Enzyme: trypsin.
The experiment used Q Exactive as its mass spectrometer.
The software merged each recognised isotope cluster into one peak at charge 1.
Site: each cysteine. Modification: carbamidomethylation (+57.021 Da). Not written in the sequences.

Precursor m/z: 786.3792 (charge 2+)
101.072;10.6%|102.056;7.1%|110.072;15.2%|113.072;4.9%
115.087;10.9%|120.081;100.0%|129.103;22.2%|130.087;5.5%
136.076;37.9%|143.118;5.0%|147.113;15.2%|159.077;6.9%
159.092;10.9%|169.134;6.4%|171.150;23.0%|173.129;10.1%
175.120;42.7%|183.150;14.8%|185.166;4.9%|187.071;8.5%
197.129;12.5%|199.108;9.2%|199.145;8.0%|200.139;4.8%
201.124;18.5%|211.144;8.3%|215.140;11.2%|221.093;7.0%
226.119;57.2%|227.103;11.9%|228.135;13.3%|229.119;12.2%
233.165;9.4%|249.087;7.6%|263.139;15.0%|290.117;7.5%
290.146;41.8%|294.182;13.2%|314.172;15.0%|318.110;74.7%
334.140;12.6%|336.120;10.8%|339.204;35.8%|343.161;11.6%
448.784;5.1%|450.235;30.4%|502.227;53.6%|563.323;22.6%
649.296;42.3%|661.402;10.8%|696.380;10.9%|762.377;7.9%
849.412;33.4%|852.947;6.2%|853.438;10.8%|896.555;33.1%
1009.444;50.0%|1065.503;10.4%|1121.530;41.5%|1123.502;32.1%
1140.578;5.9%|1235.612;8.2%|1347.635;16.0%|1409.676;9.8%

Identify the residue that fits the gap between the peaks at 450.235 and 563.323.
Gap of 113.088 observed, consistent with residue mass 113.084 for leucine or isoleucine (L/I).

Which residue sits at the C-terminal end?
R, arginine.

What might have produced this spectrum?
[Gln->pyro-Glu]-QLPQLCSIFPDDR (prob. 0.99)

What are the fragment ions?
101.072: immonium Q, 120.081: immonium F, 175.120: y1, 197.129: a2, 290.146: y2, 294.182: a3, 339.204: LPQ internal, 450.235: b4, 502.227: y4, 563.323: b5, 649.296: y5, 762.377: y6, 849.412: y7, 1009.444: y8, 1347.635: y11

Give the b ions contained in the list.
b4 and b5.

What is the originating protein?
Argonaute-like protein (Tb10.406.0020, Q389P5), residues 407 to 419.

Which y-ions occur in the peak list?
y1, y2, y4, y5, y6, y7, y8 and y11.